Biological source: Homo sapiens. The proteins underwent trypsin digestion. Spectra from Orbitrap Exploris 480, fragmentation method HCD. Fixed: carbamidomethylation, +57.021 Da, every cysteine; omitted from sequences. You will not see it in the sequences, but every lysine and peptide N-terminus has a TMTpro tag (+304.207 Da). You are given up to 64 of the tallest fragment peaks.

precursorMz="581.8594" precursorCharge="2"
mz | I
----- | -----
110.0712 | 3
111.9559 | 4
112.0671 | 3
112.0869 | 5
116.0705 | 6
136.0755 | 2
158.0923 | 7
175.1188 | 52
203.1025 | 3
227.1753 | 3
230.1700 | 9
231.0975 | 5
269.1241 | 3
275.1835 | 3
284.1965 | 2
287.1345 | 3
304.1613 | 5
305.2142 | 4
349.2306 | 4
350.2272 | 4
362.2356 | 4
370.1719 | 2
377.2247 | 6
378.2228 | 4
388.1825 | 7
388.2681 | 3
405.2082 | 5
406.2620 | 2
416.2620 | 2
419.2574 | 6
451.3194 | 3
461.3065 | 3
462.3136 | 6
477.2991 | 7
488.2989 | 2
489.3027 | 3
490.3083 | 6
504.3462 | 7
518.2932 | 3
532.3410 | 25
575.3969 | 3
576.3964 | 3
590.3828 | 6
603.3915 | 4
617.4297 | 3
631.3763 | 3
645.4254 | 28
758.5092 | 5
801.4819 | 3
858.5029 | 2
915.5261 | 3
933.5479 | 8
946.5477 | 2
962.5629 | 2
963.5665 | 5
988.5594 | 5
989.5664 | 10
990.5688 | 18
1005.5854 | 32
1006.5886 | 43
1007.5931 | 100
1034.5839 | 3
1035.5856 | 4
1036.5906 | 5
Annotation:
imm R-NH3: 112.0869
y1-NH3: 158.0923
y1: 175.1188
int(GIL): 284.1965
y2-NH3: 287.1345
y2: 304.1613
whole tag: 305.2142
b1: 362.2356
y3-NH3: 388.1825
y3: 405.2082
b2: 419.2574
a3: 504.3462
y4: 518.2932
b3: 532.3410
a4: 617.4297
y5: 631.3763
b4: 645.4254
b5: 758.5092
y7: 801.4819
Ranked matches:
#1 GGILITER, 99%
Mods: only the fixed ones
Molecular formula: C45[13C]7H92N12[15N]2O15
Calculated mass: 1161.7042 Da
Explained intensity: 33%
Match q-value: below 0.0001
Source protein: DNA mismatch repair protein Msh2 (MSH2, P43246)
Residues: 220-227
Neutral mass: 1161.704 Da
Residues whose order the peaks leave open: none